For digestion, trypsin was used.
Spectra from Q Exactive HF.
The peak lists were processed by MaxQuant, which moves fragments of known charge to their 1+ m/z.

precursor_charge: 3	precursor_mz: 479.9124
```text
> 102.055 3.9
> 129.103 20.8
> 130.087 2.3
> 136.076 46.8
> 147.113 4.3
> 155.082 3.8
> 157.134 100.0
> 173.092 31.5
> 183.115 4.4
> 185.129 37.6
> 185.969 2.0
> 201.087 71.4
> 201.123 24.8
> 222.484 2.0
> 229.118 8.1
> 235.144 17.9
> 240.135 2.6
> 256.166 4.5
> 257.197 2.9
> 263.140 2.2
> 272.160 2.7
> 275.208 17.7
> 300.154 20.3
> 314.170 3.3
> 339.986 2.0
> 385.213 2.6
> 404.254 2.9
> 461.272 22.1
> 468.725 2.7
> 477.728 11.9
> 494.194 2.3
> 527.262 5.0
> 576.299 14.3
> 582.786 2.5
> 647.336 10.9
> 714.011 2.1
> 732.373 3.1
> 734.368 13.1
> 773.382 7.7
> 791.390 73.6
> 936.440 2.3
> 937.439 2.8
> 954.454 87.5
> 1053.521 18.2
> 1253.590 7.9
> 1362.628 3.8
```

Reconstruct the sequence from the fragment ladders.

The 3+ precursor ion, m/z 479.9124, has neutral mass 1436.715 Da.

y ladder from the C-terminus, baseline water + proton = 19.018:
y1 147.113: +128.095 = K
y2 275.208: +128.095 = K
y3 404.254: +129.046 = E
y4 461.272: +57.018 = G
y5 576.299: +115.027 = D
y7 734.368: +158.069 = a gap that may be A + S, or G + T (this step gives no order)
y9 954.454: +220.086 = a gap that may be G + Y (this step gives no order)
y10 1053.521: +99.067 = V
y12 1253.590: +200.069 = a gap that may be A + E (this step gives no order)
From the end of the y ladder to the whole peptide (MH+): 184.13 = a gap that may be A + L/I (this step gives no order)

Start at 1.007 (a proton) and follow the b series from the N-terminus:
b2 185.129: +184.122 = a gap that may be A + L/I (this step gives no order)
b3 256.166: +71.037 = A
b4 385.213: +129.047 = E
b6 647.336: +262.123 = a gap that may be V + Y (this step gives no order)
b8 791.390: +144.054 = a gap that may be G + S (this step gives no order)

The complement of y 954.454 lies 163.06 from b 647.336: Y
The complement of y 734.368 lies 57.03 from b 647.336: G
The complement of y 734.368 lies 87.03 from b 791.390: S
The complement of y 576.299 lies 71.04 from b 791.390: A

Combined: (184.122 Da)AEVYGSADGEKK. These steps give only the mass of each gap.

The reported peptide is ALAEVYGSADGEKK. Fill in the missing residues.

184.122 = AL (calculated 184.121)
Its calculated mass is 1436.715 Da, and the precursor gives 1436.715.

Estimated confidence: high
Ions assigned:
147.113	y1
275.208	y2
404.254	y3
461.272	y4
576.299	y5
734.368	y7
954.454	y9
477.728	y9(2+)
1053.521	y10
527.262	y10(2+)
1253.590	y12
185.129	b2
256.166	b3
385.213	b4
647.336	b6
791.390	b8
129.103	y1-H2O
130.087	y1-NH3
257.197	y2-H2O
936.440	y9-H2O
937.439	y9-NH3
468.725	y9-H2O(2+)
582.786	y11-H2O(2+)
773.382	b8-H2O
157.134	a2
173.092	int(AE-CO)
201.087	int(AE)
201.123	int(EV-CO)
229.118	int(EV)
235.144	int(VY-CO)
263.140	int(VY)
300.154	int(AEV)
314.170	int(LAE)
102.055	imm(E)
136.076	imm(Y)